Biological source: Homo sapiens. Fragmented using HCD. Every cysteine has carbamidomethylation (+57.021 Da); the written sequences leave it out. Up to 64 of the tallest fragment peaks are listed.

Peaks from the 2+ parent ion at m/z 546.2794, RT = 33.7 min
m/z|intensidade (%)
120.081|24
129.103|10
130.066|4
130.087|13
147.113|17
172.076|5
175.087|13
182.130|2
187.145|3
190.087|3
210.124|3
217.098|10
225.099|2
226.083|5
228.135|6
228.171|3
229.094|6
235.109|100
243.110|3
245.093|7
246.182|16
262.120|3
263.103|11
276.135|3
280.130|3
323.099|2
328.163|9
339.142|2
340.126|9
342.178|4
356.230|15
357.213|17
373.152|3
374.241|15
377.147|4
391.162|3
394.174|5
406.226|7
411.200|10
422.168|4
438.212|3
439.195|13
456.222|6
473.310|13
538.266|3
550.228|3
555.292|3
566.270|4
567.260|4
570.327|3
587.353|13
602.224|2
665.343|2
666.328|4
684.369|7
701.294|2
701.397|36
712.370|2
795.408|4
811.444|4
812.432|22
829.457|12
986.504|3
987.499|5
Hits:
* DFQNNVQVK 0.99
Mods: none
Elemental formula: C47H74N14O16
Precursor error: +3.2 ppm
Bonds covered: 7 of 8
Taxon: Homo sapiens
Residues the ladder does not order: D1-F2
Peak identities: y1 +K (147.113) | y2 +V (246.182) | y3 +Q (374.241) | y4 +V (473.310) | y5 +N (587.353) | y6 +N (701.397) | y7 +Q (829.457) | b2 +DF (263.103) | b3 +Q (391.162) | y1-H2O (129.103) | y1-NH3 (130.087) | y2-H2O (228.171) | y3-H2O (356.230) | y3-NH3 (357.213) | y5-NH3 (570.327) | y6-NH3 (684.369) | y7-NH3 (812.432) | b2-H2O (245.093) | b3-H2O (373.152) | b5-NH3 (602.224) | b6-NH3 (701.294) | a2 (235.109) | VQ internal (228.135) | NN internal (229.094) | QN internal (243.110) | FQ internal (276.135) | NNV internal (328.163) | NVQ internal (342.178) | QNNV internal (456.222) | imm F (120.081)